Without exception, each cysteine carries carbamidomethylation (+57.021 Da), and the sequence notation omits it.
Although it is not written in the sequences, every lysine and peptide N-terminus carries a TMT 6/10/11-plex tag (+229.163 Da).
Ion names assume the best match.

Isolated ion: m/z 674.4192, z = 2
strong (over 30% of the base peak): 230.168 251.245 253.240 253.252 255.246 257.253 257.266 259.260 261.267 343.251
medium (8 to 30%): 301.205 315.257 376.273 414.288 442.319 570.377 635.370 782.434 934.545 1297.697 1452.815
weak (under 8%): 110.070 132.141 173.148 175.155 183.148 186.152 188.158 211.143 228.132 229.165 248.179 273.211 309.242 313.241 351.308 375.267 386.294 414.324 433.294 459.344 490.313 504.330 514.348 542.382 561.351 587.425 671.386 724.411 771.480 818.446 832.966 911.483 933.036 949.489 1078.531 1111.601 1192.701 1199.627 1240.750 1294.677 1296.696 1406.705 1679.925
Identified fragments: y1 = 376.273; y2 = 433.294; y3 = 561.351; y4 = 724.411; y6 = 934.545; b1 = 301.205; b2 = 414.288; a1 = 273.211; a2 = 386.294; tag ion = 230.168
Match: ALPLYQGK
Match confidence: 0.90
Calculated monoisotopic mass: 1346.8328 Da | Cleavages seen: 6 of 7 | Protein match: Probable aminopeptidase NPEPL1 (MGAL_10B055166, A0A8B6E1B2) | Organism: Mytilus galloprovincialis | Observed mass: 1346.824 Da | Residues the ladder does not order: P3-L4
Likely co-fragmented peptide: LVQPSKEFMQK (3+), giving b2 = 442.319; y2 = 504.330; b3 = 570.377; y3 = 635.370; y4 = 782.434; y5 = 911.483; b7 = 1240.750; y8 = 1452.815

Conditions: Organism: Mytilus galloprovincialis. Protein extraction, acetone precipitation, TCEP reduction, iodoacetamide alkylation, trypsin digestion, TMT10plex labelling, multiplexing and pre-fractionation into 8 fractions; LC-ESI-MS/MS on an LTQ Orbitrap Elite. The sample: material: oocytes; multiplexed conditions: seawater control, DMSO 1.5 M, ethylene glycol 1.5 M, each cryoprotectant with flash freezing or monitored slow freezing; fraction: 7. Proteolysis: trypsin. Spectrometer: LTQ Orbitrap Elite.